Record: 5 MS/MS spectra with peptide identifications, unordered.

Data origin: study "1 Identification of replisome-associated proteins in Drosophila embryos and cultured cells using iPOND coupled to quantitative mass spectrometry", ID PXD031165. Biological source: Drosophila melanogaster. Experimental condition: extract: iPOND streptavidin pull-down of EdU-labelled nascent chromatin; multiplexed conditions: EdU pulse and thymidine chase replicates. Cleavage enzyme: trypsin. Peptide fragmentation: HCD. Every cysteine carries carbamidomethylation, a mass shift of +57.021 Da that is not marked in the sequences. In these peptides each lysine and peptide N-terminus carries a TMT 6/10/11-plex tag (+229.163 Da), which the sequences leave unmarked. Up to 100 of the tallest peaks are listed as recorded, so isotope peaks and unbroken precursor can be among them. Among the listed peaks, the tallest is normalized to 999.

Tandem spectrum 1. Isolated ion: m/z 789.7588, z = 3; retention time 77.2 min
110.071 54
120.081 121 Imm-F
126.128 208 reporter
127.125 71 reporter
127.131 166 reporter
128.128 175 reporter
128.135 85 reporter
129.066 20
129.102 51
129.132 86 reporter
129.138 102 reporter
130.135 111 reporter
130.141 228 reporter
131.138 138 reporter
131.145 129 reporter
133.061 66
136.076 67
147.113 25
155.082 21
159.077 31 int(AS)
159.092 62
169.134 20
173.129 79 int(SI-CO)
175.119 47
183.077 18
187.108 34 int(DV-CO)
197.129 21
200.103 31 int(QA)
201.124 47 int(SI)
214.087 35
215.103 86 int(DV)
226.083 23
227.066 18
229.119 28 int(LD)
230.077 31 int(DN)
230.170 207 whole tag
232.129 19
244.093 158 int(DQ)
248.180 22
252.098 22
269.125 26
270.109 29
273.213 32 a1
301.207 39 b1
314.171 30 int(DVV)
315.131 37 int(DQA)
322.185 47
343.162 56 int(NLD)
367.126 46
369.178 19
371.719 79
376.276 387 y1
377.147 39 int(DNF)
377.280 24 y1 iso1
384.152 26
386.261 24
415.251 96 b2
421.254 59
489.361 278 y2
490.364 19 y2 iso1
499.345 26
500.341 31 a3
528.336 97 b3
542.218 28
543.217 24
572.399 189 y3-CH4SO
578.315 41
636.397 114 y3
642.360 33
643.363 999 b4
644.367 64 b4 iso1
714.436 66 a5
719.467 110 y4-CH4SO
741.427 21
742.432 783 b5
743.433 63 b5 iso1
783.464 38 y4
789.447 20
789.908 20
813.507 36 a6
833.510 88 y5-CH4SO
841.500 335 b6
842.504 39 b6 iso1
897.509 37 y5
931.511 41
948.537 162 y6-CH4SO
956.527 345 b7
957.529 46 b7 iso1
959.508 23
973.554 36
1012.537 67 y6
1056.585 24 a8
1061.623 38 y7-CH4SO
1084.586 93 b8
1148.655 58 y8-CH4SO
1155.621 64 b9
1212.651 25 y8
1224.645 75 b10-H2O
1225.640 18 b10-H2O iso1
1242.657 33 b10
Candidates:
* ANLDVVDQASIDNFM(+15.99)IK (confidence 99%)

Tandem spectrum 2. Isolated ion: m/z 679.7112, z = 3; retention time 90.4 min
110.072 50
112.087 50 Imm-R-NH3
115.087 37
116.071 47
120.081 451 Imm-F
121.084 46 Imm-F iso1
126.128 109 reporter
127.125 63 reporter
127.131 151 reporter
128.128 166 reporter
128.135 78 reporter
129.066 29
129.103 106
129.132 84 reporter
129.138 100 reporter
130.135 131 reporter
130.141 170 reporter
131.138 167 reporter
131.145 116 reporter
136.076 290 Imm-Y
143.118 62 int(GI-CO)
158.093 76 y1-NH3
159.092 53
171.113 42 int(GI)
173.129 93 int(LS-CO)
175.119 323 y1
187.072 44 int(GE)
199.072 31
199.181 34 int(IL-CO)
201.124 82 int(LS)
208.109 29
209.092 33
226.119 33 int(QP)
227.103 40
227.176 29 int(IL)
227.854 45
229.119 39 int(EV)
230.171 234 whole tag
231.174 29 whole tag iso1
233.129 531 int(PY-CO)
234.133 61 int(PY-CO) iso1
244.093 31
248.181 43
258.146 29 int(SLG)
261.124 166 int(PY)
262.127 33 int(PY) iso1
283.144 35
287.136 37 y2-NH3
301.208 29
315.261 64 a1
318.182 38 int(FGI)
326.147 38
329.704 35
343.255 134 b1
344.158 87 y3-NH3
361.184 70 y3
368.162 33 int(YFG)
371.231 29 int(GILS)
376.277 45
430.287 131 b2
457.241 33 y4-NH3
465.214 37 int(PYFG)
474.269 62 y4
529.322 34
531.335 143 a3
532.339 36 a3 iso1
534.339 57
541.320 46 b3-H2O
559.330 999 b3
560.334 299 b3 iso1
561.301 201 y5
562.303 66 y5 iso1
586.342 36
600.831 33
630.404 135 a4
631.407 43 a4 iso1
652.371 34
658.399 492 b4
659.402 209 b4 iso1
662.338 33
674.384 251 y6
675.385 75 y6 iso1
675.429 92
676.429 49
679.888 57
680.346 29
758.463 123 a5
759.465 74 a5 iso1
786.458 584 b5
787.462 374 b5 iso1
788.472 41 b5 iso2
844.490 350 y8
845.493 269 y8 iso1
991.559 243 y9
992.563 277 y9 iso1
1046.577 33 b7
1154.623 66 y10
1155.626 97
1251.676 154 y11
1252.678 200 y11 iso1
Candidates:
* LSEVQPYFGILSLGER (confidence 99%)

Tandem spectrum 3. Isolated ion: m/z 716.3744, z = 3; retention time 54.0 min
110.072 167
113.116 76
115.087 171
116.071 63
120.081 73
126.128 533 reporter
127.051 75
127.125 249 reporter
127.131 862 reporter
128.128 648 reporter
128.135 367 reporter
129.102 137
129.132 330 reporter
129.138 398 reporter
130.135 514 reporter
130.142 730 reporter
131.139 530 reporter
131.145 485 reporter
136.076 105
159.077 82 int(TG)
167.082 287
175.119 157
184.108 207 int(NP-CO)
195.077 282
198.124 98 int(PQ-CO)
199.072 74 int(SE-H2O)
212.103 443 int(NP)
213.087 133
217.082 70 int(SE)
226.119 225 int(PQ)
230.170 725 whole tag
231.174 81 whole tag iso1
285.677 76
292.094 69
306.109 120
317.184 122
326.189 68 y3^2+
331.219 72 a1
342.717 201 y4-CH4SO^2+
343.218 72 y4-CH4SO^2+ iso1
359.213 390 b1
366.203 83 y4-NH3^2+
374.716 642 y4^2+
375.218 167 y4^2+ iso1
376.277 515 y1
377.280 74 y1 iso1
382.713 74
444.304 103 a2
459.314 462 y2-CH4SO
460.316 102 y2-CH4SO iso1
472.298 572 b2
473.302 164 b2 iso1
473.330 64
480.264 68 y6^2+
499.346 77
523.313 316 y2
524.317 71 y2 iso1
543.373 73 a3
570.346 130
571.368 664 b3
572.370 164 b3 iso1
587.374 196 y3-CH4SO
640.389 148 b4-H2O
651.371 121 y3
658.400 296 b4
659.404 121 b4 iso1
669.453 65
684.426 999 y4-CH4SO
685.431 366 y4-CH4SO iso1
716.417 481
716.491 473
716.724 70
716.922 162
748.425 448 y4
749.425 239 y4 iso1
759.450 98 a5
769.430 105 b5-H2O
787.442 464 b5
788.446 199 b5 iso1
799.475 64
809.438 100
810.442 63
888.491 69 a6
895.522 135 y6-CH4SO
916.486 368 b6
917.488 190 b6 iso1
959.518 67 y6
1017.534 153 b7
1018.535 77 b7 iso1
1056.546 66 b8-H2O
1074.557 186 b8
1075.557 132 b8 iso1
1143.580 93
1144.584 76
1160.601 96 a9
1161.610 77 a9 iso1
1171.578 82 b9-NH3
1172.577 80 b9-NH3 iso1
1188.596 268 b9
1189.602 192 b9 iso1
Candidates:
* ELVSEETGNPNPQM(+15.99)K (confidence 99%)

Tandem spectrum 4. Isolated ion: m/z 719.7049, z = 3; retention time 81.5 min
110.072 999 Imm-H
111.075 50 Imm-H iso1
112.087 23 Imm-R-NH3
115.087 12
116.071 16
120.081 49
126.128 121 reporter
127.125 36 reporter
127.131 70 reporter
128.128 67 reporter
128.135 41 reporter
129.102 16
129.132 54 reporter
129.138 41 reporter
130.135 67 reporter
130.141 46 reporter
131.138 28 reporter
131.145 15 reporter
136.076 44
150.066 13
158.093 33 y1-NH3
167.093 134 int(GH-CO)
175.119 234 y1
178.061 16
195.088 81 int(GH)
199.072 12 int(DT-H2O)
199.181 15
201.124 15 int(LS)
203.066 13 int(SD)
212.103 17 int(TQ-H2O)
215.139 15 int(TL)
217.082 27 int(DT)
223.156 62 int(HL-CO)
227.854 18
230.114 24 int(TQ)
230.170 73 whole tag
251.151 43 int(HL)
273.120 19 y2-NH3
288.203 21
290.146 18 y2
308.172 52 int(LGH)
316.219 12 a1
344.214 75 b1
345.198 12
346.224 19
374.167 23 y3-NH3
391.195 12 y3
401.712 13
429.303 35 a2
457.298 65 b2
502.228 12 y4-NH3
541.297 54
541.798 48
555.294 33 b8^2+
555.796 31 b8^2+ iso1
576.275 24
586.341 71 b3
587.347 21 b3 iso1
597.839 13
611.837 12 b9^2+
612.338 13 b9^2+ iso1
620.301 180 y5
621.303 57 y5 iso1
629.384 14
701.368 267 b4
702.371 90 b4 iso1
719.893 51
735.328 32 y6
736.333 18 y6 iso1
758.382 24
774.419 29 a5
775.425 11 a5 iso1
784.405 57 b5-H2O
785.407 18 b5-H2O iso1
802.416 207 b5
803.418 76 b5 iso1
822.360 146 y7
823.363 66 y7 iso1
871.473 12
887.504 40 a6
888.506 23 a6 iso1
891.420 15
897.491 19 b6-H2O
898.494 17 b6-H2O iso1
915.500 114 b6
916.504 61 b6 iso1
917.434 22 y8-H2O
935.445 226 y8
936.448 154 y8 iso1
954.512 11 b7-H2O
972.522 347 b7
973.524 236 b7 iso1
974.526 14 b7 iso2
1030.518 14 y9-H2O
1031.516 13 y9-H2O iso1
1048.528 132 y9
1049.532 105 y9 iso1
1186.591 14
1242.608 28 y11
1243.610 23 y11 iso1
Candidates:
* NIEDTLGHLLSDTQTDR (confidence 99%)

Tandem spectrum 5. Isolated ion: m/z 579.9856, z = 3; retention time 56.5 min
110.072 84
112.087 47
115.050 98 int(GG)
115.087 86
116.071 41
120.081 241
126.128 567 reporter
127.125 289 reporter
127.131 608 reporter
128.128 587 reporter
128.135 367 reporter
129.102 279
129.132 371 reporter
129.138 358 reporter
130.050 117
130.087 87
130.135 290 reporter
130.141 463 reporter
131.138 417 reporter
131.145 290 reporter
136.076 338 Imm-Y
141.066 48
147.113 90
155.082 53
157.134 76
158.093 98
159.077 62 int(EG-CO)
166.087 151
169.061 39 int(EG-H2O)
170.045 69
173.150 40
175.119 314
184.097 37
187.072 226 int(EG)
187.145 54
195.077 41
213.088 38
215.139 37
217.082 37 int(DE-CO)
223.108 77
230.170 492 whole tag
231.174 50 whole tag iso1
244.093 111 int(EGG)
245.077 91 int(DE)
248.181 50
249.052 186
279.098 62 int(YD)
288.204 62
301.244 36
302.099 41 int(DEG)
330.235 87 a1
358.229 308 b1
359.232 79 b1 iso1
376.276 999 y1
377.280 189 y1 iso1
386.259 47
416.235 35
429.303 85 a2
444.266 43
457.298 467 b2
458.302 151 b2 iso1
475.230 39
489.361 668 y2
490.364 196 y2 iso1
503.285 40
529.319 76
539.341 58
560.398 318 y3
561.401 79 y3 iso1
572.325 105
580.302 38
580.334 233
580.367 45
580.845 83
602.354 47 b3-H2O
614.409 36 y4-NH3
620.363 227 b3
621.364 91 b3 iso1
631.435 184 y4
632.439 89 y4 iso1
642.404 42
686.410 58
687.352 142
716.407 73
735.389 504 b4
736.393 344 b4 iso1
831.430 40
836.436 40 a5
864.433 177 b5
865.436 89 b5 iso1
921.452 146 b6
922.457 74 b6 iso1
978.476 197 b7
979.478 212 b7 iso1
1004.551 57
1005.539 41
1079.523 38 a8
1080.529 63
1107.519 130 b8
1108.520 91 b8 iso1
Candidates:
* QVYDEGGEAAIK (confidence 99%)